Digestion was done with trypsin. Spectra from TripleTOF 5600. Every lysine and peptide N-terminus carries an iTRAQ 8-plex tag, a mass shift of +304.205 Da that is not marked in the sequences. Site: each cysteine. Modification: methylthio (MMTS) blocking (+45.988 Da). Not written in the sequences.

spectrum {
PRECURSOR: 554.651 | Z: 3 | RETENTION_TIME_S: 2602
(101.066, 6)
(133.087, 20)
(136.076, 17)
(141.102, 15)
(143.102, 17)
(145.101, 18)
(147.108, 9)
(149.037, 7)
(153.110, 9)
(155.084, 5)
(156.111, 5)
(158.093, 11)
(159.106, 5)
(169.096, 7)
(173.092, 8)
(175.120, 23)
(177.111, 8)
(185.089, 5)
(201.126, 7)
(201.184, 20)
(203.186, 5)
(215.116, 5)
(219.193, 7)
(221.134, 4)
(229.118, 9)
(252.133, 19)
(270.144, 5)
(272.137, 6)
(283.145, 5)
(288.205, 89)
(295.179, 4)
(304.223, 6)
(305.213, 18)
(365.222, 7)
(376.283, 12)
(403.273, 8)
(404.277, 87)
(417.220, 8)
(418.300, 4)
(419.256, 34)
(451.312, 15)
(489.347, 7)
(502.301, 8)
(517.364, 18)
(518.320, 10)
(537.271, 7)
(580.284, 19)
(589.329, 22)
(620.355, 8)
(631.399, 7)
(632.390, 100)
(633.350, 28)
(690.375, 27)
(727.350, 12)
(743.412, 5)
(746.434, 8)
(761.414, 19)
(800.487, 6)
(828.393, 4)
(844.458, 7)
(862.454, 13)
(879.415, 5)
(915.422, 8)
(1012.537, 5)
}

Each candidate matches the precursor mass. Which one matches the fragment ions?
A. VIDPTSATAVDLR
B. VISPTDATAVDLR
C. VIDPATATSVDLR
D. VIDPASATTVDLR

Answer: C
Totals of matched b and y ions: 6 for A, 5 for B, 11 for C and 8 for D.

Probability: 0.99
Fragment ions:
PA-CO internal 141.102
y(1)-NH3 158.093
PA internal 169.096
AT internal 173.092
y(1) 175.120
ID internal 229.118
PAT-H2O internal 252.133
PAT internal 270.144
y(2) 288.205
whole tag 305.213
a(1) 376.283
b(1) 404.277
y(4) 502.301
b(2) 517.364
y(5) 589.329
b(3) 632.390
y(6) 690.375
y(7)-H2O 743.412
y(7) 761.414
b(5) 800.487
y(8)-H2O 844.458
y(8) 862.454
y(10)-H2O 1012.537